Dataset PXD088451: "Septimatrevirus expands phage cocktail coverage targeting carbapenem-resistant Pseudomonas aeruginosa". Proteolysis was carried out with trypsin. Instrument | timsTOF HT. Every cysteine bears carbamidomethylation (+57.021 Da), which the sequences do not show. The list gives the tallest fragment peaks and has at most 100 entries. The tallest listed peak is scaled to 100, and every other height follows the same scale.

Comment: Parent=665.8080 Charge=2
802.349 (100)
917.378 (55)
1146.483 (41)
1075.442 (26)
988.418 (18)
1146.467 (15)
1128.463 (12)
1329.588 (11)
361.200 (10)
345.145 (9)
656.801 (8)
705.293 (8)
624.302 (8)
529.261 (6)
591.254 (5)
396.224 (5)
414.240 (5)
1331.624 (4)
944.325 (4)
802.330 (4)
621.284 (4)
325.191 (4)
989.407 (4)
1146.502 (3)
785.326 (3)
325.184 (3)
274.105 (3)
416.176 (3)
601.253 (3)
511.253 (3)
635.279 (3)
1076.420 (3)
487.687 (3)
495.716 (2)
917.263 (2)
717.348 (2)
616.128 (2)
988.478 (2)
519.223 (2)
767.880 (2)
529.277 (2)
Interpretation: AIASADPNDDWR
P(correct): 99%
Chemical formula: C56H83N17O21
Mass error: +4.9 ppm
Explained intensity: 76%
Observed mass: 1329.601 Da
Specificity: one end was not made by the enzyme
Order not fixed by the main ion series: A1-I2, W11-R12
Identified fragments: 274.105 int(SAD), 325.184 b4-H2O, 361.200 y2, 396.224 b5-H2O, 414.240 b5, 511.253 b6-H2O, 529.261 b6, 591.254 y4, 621.284 y11-H2O^2, 656.801 parent-H2O^2, 705.293 y5, 785.326 y6-NH3, 802.349 y6, 917.378 y7, 988.418 y8, 1075.442 y9, 1128.463 y10-H2O, 1146.483 y10